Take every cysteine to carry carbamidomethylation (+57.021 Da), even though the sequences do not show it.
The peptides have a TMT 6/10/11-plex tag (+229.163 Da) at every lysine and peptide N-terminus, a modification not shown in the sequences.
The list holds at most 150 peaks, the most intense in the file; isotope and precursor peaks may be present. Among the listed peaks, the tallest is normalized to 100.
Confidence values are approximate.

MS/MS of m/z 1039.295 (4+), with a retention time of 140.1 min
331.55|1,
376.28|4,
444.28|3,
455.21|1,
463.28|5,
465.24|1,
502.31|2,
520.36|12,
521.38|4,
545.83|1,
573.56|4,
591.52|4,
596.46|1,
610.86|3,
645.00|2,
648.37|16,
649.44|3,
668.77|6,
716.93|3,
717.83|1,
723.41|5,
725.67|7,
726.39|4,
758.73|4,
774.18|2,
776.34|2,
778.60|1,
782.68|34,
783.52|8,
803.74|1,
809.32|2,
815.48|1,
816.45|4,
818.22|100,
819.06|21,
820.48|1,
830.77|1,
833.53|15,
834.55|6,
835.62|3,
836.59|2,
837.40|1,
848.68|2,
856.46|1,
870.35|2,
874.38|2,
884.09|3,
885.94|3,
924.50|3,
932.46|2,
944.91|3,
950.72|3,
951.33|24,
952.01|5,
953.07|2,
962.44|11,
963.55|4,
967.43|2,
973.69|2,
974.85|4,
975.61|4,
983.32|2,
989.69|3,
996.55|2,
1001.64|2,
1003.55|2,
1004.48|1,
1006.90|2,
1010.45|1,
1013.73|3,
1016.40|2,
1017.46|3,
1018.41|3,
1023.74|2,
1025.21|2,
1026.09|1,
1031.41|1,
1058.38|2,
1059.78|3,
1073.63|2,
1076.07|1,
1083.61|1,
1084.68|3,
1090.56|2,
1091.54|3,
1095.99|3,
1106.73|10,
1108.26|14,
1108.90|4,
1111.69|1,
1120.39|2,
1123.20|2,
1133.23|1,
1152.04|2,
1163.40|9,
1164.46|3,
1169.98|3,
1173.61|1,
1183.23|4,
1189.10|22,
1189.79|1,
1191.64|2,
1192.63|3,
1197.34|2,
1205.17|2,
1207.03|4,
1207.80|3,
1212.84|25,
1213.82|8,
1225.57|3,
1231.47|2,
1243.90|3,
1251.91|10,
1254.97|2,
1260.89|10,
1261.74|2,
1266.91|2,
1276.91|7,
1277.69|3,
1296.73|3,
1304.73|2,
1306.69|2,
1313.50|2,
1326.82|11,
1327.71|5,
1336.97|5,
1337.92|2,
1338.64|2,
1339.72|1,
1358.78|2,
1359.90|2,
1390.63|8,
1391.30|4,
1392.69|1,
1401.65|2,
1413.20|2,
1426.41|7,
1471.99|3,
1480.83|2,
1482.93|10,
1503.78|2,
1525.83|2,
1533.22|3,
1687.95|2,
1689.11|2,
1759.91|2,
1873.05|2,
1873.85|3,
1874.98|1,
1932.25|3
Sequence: RTEGFSVTLDDLAPDTTYLVQVQALTQEGQGAGSK 0.99
PTMs: only the fixed ones; Bond coverage: 16 of 34; From protein: Ephrin type-A receptor 2 (EPHA2, P29317); Neutral mass: 4153.151 Da
Fragment assignments:
818.22  b13++
782.68  b12++
1212.84  b20++
648.37  y5
833.53  y7
520.36  y3
962.44  y8
1251.91  y22-H2O++
1106.73  b18++
1260.89  y22++
1163.40  b19++
1276.91  b21++
834.55  y7 13C
463.28  y2
963.55  y8 13C
816.45  y7-NH3
376.28  y1
591.52  y4
521.38  y3 13C
610.86  b9++
649.44  y5 13C
1025.21  b17++
776.34  y6

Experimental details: Species sampled: Homo sapiens. Digestion enzyme: trypsin. The mass spectrometer used was Orbitrap Fusion, with CID as the fragmentation method. The fragment scans are low resolution (about ±0.5 m/z).